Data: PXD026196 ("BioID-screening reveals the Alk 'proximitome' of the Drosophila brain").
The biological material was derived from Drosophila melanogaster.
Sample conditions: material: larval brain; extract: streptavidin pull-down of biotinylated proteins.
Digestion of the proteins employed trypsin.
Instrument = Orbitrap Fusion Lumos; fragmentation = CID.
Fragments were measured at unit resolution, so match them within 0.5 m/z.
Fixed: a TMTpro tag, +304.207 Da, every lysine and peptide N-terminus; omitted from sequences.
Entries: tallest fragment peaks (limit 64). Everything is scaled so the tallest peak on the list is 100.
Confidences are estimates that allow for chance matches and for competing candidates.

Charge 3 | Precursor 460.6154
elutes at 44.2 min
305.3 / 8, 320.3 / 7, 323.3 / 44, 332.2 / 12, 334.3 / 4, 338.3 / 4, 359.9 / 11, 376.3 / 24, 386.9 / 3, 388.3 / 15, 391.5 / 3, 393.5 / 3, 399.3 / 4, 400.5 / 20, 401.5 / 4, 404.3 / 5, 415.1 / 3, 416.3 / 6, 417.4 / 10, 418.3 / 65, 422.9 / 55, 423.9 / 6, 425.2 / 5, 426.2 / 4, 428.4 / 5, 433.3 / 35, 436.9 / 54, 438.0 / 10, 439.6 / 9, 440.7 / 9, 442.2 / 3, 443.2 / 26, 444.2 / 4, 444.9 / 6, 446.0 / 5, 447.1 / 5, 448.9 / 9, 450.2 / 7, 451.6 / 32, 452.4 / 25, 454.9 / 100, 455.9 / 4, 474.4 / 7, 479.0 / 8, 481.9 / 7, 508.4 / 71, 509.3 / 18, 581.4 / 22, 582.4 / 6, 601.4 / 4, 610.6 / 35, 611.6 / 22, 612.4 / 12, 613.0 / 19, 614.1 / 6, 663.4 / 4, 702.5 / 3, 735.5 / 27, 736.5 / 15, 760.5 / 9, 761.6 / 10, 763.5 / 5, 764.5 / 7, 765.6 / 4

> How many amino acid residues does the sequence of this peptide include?
A total of 7 residues.

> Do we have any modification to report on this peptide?
No reportable modification.

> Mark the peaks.
p-H2O^3 at 454.9; y2 at 508.4; b1 at 418.3; b5^2 at 436.9; y3^2 at 323.3; y1-H2O at 433.3; b4 at 735.5; b2 at 581.4; y5^2 at 400.5; y2 13C at 509.3; b4 13C at 736.5; y6^2 at 481.9; b2 13C at 582.4; y4 at 702.5

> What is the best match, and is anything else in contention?
  IYPGHGK: 98%